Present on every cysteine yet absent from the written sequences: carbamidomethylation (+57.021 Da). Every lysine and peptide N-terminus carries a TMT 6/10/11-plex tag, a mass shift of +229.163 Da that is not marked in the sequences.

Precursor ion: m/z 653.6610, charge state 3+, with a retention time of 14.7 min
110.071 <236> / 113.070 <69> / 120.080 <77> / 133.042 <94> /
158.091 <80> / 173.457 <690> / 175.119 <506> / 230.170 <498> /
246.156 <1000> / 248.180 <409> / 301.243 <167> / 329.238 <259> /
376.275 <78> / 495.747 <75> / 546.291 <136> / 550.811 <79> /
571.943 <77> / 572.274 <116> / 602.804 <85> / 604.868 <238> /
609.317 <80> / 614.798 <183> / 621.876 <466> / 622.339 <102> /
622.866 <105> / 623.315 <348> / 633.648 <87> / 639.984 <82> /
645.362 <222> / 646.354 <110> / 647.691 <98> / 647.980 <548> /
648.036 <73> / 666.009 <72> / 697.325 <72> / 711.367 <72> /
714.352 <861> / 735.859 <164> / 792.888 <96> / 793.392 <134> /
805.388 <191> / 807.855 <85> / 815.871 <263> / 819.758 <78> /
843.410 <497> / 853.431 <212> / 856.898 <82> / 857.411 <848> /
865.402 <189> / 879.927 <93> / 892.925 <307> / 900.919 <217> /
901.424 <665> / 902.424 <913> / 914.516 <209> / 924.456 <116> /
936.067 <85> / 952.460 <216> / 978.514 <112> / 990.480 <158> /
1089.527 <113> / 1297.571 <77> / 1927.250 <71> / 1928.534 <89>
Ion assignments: 110.071 immonium H; 120.080 immonium F; 133.042 immonium C(cam); 158.091 y1-17; 175.119 y1; 230.170 whole tag; 246.156 y2; 301.243 a1; 329.238 b1; 495.747 y8-17^2+; 546.291 b3; 614.798 b8-17^2+; 623.315 b8^2+; 645.362 b4; 647.980 parent-17^3+; 697.325 y6-17; 714.352 y6; 735.859 b10^2+; 792.888 b11^2+; 793.392 b11^2+ M+1; 805.388 b5; 815.871 y13^2+; 853.431 y7-17; 857.411 b12^2+; 892.925 b13^2+; 924.456 a6; 952.460 b6; 990.480 y8-17; 1089.527 b7; 1297.571 y10-17
Putative peptide: VCGVCFHRPQNEAR, 0.99
Modified residues: only the fixed ones; Elemental formula: C79[13C]4H132N27[15N]O23S2; Theoretical neutral mass: 1957.9566 Da; Precursor error: +2.3 ppm; Matched intensity: 56%; Bond coverage: 11 of 13; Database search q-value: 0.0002

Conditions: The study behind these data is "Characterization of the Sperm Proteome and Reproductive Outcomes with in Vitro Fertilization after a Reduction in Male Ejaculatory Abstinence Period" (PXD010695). The sample under study is from Homo sapiens. Conditions of this sample: material: sperm from semen; clinical group: normal. Enzyme: trypsin. Acquisition details: instrument Orbitrap Fusion, fragmentation HCD.